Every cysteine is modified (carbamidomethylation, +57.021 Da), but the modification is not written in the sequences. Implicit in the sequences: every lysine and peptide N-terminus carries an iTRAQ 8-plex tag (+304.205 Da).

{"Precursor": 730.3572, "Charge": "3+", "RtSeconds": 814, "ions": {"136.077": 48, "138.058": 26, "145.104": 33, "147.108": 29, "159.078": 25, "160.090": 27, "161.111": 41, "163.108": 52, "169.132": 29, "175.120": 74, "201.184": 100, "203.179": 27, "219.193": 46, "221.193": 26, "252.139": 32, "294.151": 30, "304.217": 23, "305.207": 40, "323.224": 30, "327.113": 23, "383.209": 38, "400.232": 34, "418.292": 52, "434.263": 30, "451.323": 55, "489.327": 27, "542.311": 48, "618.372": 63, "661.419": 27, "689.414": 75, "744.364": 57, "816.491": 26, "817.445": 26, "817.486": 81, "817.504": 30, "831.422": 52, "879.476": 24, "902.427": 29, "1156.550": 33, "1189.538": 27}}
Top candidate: IAEAQIAGDNASSDAAPQR (confident)
Modified residues: only the fixed ones
Formula: C83[13C]7H149N28[15N]O34
Theoretical neutral mass: 2188.1027 Da
Mass error: -24.2 ppm
Share of listed intensity explained: 38%
Bond coverage: 10 of 18
Neutral mass: 2188.050 Da
Fragment assignments:
y1: 175.120
y3: 400.232
y5: 542.311
y7: 744.364
y9: 902.427
b1: 418.292
b2: 489.327
b3: 618.372
b4: 689.414
b5: 817.486
y3-NH3: 383.209
a4: 661.419

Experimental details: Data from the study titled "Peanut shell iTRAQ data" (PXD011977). This one is from Arachis hypogaea. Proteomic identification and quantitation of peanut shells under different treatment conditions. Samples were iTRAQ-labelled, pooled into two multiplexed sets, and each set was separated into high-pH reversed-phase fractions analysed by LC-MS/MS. Conditions of this sample: run type: fraction series; material: shell; extract: high-pH reversed-phase peptide fraction; itraq channels: mixed treatment conditions. The digest was prepared with trypsin. Instrument | TripleTOF 5600.